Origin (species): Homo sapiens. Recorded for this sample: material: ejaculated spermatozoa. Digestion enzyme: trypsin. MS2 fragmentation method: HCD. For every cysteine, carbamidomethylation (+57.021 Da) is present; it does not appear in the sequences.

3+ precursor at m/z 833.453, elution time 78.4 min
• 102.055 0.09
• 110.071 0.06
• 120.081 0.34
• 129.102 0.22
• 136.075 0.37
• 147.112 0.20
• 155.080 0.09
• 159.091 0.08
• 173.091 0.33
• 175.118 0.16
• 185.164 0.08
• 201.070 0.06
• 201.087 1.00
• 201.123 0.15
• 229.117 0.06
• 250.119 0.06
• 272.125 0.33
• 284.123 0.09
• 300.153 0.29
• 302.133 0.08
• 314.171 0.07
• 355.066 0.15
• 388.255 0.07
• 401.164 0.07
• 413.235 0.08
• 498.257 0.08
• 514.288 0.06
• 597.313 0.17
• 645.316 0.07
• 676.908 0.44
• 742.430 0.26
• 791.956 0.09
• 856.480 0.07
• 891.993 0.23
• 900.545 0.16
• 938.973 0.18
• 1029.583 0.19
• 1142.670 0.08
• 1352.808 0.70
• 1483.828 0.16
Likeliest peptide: AEAETTLAEVMPILEAAKLELQK (0.99)
Elemental formula: C110H188N26O37S
Protein match: Dynein axonemal heavy chain 10 (DNAH10, Q8IVF4)
Protein positions: 3122-3144
Taxon: Homo sapiens
Observed mass: 2497.337 Da
Residues whose order the peaks leave open: A1-E2, T5-L7, P12-I13, A16-E20, L21-Q22
Matched peaks: 102.055 -> immonium E | 129.102 -> y1-H2O | 147.112 -> y1 | 173.091 -> a2 | 201.087 -> b2 | 201.123 -> internal-EV-CO | 229.117 -> internal-EV | 272.125 -> b3 | 284.123 -> internal-AET-H2O | 300.153 -> internal-AEV | 302.133 -> internal-AET | 314.171 -> internal-LAE | 388.255 -> y3 | 401.164 -> b4 | 413.235 -> internal-LAEV | 676.908 -> y12++ | 742.430 -> y13++ | 791.956 -> y14++ | 856.480 -> y15++ | 891.993 -> y16++ | 900.545 -> y8 | 1029.583 -> y9 | 1142.670 -> y10 | 1352.808 -> y12 | 1483.828 -> y13